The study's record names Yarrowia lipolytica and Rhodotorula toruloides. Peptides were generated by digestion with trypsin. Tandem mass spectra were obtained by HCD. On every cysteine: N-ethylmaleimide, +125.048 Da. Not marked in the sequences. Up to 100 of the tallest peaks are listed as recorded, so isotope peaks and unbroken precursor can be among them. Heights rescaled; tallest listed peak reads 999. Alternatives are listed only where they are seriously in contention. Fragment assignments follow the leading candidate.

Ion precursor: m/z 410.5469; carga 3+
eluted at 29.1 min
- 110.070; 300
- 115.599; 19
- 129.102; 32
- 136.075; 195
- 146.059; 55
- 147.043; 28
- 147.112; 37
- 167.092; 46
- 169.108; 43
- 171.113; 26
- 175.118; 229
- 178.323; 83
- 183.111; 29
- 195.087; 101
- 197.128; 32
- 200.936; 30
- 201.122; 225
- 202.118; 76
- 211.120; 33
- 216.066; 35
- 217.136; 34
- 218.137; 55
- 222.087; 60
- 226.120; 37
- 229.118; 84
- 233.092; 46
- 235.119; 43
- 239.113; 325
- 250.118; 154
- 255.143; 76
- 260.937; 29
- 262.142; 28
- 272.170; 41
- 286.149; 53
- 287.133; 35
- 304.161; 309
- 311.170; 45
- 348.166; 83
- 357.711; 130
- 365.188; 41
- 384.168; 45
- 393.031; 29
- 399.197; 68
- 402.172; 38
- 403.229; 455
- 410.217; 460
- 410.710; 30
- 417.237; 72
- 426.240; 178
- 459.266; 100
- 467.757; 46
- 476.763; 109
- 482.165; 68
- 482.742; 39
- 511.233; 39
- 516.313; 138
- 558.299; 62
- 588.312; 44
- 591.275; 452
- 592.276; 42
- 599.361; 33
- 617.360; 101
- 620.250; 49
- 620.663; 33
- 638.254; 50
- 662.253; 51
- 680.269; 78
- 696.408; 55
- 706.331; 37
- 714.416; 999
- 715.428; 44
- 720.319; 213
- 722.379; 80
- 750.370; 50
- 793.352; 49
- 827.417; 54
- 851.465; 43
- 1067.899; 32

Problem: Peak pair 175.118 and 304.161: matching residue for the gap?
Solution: The gap is 129.043, which matches glutamate (E), residue mass 129.043.

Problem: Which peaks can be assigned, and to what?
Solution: 175.118 -> y1; 304.161 -> y2; 403.229 -> y3; 202.118 -> y3 2+; 516.313 -> y4; 617.360 -> y5; 714.416 -> y6; 357.711 -> y6 2+; 851.465 -> y7; 426.240 -> y7 2+; 476.763 -> y8 2+; 558.299 -> y9 2+; 286.149 -> y2-H2O; 287.133 -> y2-NH3; 696.408 -> y6-H2O; 417.237 -> y7-H2O 2+; 467.757 -> y8-H2O 2+; 250.118 -> a2; 201.122 -> internal-VE-CO; 211.120 -> internal-TH-CO; 229.118 -> internal-VE; 235.119 -> internal-HP; 239.113 -> internal-TH; 110.070 -> immonium H; 136.075 -> immonium Y

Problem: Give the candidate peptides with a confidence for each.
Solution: NYTHPTLVER
Chance of being right: 0.99

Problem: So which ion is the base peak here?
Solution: m/z 714.416 is assigned as y6, that is, the last 6 residues (PTLVER), charge 1+.

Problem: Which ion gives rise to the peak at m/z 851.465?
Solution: What appears at m/z 851.465 is y7, namely the last 7 residues (HPTLVER), charge 1+.

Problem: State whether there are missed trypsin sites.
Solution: No.

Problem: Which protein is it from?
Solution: Ste24 endopeptidase (RHTO0S_24e00782g, A0A061BQ63, Rhodotorula toruloides), residues 521 to 530; it is shared, with other genes numbering 3.